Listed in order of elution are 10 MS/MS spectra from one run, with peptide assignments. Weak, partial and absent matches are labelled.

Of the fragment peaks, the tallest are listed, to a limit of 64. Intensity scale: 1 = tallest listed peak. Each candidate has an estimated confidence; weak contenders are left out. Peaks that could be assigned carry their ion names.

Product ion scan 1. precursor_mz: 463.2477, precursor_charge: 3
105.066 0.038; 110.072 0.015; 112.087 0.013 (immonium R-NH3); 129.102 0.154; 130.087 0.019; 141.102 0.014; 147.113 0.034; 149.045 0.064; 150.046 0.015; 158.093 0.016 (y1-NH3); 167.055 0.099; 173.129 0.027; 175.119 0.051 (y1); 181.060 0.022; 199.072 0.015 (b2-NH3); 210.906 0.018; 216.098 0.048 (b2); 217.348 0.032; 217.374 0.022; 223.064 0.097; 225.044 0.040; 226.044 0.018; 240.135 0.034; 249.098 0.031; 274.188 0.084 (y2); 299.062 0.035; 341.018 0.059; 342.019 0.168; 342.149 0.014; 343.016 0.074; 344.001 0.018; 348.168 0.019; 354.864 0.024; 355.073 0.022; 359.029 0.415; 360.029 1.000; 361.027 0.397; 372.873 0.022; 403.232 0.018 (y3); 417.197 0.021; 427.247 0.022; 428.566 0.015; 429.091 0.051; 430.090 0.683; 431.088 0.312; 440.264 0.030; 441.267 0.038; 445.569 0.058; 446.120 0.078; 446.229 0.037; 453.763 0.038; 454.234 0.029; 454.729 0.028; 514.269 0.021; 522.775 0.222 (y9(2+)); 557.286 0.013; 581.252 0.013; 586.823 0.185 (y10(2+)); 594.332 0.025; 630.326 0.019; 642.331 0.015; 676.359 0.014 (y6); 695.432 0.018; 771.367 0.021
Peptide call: SQKPRDSSVEVR
Chance of being right: 0.90

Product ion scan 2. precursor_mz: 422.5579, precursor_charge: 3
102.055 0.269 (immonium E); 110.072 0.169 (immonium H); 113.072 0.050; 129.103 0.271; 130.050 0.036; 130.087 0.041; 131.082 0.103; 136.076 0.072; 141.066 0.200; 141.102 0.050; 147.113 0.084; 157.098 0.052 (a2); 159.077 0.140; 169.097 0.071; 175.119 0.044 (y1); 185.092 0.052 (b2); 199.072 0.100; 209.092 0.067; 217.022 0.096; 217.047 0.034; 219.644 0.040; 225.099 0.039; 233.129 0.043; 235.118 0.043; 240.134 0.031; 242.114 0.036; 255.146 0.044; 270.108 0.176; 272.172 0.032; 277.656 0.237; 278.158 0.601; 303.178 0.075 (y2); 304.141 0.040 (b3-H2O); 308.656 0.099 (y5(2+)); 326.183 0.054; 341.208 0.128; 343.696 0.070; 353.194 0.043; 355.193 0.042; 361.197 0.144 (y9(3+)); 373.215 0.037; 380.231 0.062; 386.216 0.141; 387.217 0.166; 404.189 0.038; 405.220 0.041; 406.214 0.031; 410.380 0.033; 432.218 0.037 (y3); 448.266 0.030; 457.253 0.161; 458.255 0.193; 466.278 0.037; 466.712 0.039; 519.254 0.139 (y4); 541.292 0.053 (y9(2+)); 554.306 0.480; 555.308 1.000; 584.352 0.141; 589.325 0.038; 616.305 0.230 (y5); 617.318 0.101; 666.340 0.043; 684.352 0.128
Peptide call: SPHSKLPSEQR
Chance of being right: 0.90

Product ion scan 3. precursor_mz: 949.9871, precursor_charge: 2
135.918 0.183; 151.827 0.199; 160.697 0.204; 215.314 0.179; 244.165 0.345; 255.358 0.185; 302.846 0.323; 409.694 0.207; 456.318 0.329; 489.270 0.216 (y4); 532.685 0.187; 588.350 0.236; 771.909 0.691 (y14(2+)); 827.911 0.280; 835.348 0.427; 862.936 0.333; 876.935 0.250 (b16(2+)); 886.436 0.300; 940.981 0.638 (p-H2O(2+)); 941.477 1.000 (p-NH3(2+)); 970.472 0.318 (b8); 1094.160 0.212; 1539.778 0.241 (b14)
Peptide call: LQDQRQNSPAGSKENVK
Chance of being right: 0.90

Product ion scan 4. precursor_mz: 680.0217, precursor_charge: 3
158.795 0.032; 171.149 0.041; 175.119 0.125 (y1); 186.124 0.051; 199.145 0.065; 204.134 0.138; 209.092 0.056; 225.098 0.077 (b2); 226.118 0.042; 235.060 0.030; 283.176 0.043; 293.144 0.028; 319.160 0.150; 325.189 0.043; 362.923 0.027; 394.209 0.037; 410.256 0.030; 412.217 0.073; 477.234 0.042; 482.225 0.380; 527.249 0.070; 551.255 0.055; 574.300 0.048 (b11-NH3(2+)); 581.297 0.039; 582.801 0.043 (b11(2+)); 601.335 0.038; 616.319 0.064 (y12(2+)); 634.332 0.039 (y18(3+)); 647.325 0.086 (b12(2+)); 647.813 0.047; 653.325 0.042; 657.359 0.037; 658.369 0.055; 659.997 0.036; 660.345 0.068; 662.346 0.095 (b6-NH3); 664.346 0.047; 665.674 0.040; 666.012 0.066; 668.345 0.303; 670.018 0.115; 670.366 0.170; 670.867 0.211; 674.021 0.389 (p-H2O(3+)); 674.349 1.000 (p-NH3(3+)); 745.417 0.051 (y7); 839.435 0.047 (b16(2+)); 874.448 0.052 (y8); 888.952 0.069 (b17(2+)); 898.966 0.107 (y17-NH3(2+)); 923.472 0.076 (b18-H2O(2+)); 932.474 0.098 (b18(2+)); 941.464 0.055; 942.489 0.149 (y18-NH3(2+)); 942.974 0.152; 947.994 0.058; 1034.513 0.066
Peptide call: HSAVQRQGSGRESPSLVSR
Chance of being right: 0.90

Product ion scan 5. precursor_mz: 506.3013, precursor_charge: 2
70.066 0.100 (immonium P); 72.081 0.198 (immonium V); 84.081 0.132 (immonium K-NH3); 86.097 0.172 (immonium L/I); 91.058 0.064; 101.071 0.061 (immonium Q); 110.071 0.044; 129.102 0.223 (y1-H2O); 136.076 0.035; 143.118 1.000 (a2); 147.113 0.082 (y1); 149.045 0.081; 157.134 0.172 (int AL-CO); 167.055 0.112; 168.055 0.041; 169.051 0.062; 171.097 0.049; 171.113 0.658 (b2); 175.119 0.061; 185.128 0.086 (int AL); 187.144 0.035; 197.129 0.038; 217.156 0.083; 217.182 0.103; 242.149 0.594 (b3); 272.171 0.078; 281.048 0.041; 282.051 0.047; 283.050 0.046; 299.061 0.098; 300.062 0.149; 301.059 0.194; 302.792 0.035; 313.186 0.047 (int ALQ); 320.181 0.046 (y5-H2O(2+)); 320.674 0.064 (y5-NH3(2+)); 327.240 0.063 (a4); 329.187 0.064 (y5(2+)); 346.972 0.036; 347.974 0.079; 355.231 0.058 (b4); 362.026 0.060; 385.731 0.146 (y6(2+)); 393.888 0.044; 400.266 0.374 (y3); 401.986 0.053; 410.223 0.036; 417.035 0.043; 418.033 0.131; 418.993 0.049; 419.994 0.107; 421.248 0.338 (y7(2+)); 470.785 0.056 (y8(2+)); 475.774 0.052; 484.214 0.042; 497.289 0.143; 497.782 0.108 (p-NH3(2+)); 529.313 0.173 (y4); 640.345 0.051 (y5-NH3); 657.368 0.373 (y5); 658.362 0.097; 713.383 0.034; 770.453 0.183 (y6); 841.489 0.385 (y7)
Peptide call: AVALQEPRK
Chance of being right: 0.99

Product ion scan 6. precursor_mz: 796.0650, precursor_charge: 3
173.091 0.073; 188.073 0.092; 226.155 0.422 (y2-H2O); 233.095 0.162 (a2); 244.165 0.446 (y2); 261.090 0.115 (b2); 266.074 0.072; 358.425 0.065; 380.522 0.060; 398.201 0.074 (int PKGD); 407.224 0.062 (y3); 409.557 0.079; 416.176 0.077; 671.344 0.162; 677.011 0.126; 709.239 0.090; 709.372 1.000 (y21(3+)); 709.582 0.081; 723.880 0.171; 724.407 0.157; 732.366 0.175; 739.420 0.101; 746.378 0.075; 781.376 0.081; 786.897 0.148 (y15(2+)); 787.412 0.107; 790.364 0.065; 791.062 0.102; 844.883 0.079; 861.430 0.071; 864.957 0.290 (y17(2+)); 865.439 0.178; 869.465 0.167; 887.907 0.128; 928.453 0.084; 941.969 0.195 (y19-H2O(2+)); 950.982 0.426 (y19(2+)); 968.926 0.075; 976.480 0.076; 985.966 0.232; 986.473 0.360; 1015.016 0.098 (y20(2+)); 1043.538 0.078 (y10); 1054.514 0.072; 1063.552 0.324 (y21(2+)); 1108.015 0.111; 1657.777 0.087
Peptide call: MEPKGDGVGSTRQPPSQGLGYPK
Chance of being right: 0.90

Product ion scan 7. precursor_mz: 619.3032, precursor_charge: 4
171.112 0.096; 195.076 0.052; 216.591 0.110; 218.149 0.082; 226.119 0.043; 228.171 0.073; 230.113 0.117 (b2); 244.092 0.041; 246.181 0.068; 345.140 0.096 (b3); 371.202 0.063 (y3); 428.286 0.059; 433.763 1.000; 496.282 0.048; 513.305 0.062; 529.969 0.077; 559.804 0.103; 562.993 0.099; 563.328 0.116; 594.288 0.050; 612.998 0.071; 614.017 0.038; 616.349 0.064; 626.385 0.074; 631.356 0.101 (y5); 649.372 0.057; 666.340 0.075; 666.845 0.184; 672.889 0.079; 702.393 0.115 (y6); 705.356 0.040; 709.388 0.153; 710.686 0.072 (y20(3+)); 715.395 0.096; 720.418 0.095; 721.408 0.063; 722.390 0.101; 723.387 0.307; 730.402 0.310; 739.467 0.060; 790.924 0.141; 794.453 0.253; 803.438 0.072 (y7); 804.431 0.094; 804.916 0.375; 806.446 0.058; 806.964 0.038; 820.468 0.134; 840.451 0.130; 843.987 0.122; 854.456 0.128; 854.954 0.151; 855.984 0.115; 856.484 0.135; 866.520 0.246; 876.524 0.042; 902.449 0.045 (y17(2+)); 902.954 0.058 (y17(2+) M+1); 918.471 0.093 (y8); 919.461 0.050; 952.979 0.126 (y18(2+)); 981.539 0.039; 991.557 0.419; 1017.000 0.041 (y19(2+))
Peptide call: TQDPQTAGRITDSGQDTAFLHSK
Chance of being right: 0.90
Looks chimeric with: GIVKDIIHDPGRGAPLAK (3+, m/z 619.69): b2 171.112, y2 218.149, y4 428.286, b5 513.305, b6 626.385, b7 739.467, y9 866.520, b8 876.524, b9 991.557

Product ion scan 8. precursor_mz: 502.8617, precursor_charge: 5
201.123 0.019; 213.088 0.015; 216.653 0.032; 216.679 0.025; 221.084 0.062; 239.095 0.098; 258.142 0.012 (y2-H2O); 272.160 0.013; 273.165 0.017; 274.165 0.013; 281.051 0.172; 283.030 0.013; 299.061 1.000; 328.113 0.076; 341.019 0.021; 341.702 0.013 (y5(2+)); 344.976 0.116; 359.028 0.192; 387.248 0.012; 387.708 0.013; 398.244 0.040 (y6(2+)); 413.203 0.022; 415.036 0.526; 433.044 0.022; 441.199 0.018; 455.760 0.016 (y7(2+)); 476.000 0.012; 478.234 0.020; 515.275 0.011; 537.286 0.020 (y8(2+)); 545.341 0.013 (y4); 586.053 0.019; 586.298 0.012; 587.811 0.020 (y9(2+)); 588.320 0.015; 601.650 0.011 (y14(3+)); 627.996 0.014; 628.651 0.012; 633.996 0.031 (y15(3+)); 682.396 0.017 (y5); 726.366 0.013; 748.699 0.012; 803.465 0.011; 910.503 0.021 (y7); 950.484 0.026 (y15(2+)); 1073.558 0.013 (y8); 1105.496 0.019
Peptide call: GLPDDIPFRNPNTYDIHRLEK
Chance of being right: 0.90

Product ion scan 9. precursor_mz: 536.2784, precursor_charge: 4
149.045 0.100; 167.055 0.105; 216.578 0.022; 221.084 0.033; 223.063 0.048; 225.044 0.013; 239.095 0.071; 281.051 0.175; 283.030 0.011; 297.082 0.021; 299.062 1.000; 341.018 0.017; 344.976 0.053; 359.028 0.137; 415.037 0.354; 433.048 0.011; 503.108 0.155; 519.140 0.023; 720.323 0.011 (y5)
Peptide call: LEDGRGPLVFAGPIFM[+15.9949]NHR
Chance of being right: 0.60

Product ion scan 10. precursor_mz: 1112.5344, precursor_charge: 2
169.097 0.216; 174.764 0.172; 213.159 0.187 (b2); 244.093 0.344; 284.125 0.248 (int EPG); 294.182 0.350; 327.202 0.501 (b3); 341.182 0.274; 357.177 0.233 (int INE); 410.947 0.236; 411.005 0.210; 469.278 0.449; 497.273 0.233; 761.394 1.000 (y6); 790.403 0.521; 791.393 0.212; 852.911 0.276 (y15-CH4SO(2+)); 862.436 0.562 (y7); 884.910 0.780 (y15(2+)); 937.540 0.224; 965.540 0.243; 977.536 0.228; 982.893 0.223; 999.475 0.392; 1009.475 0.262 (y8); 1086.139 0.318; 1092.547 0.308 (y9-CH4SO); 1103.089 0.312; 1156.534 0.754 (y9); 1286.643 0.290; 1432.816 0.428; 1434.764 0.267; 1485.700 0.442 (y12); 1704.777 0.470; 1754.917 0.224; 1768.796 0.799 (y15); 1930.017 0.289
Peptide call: VINEPGETEVFM[+15.9949]TPQDFVR
Chance of being right: 0.90

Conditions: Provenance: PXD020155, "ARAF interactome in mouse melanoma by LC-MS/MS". The sample analysed here came from Mus musculus. Recorded for this sample: strain: NRAS-mutated mouse melanoma cells; material: cultured melanoma cells; medium: HAM F-12 with 10% fetal bovine serum; extract: anti-ARAF immunoprecipitation, on-bead tryptic digest. Digested with trypsin. Run on Q Exactive HF-X, fragmented with HCD.